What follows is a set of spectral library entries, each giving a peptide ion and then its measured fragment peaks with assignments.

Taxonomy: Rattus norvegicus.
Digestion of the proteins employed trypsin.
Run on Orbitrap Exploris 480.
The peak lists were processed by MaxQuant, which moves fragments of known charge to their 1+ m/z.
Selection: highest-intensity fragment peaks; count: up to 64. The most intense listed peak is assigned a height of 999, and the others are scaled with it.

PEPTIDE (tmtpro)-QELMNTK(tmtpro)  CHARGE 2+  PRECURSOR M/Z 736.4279
110.071[56]; 114.582[40]; 117.829[36]; 118.003[36]; 120.105[42];
120.196[35]; 120.338[36]; 143.877[38]; 150.524[39]; 178.053[44];
210.025[58]; 219.460[41]; 227.076[389]; 227.087[45]; 230.170[151];
232.176[72]; 305.213[238] cleaved tag; 388.287[68]; 392.231[49]; 405.277[54] a1+;
433.271[200] b1+; 451.318[185] y1+; 532.331[52]; 552.365[50] y2+; 562.313[275] b2+;
641.323[43]; 647.402[65] a3+; 666.407[115] y3+; 675.398[176] b3+; 725.911[39];
733.769[38]; 806.439[104] b4+; 910.529[70] y5+; 920.478[106] b5+; 1022.928[57];
1039.566[48] y6+; 1045.733[41]; 1294.677[51]; 1311.692[154]; 1312.707[236];
1316.720[999]; 1372.364[44]; 1471.837[671] precursor+; 1521.166[47]
Confidence: near certain, 99%